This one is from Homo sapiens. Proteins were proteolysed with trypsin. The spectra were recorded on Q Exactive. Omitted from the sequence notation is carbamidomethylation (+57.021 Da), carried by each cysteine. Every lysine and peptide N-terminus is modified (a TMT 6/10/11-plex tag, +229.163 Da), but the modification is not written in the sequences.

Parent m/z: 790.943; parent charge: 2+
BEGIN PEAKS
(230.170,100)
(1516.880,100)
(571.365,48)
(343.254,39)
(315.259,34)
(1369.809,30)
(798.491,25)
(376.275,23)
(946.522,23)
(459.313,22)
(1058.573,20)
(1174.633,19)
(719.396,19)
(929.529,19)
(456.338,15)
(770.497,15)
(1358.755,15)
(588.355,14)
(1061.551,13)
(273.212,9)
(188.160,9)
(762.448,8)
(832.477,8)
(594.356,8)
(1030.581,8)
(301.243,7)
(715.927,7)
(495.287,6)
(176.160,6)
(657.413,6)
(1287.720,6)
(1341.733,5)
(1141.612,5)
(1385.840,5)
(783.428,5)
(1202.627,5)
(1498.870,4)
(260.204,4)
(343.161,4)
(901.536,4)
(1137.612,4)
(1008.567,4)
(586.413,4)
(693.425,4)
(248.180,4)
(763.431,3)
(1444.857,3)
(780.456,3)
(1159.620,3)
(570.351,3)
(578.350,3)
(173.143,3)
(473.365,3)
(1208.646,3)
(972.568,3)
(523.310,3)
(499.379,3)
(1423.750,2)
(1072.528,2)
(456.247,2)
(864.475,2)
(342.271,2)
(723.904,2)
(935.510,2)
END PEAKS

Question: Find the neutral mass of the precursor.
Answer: Take the m/z, subtract 1.00728, multiply what remains by 2, and you get 1579.871 Da.

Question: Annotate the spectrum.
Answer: 376.275 -> y(1) +K, 523.310 -> y(2) +M[+15.9949], 343.254 -> b(1) +I, 456.338 -> b(2) +L, 571.365 -> b(3) +D, 798.491 -> b(5) +NL, 929.529 -> b(6) +M, 1058.573 -> b(7) +E, 459.313 -> y(2)-CH4SO, 588.355 -> y(3)-CH4SO, 719.396 -> y(4)-CH4SO, 832.477 -> y(5)-CH4SO, 946.522 -> y(6)-CH4SO, 1061.551 -> y(7)-CH4SO, 1174.633 -> y(8)-CH4SO, 1141.612 -> b(8)-CH4SO, 315.259 -> a(1), 770.497 -> a(5), 901.536 -> a(6), 1030.581 -> a(7), 343.161 -> int(LDN), 456.247 -> int(LDNL), 230.170 -> cleaved tag

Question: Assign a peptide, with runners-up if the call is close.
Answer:
#1 ILDNLMEM[+15.9949]K (prob. 99%)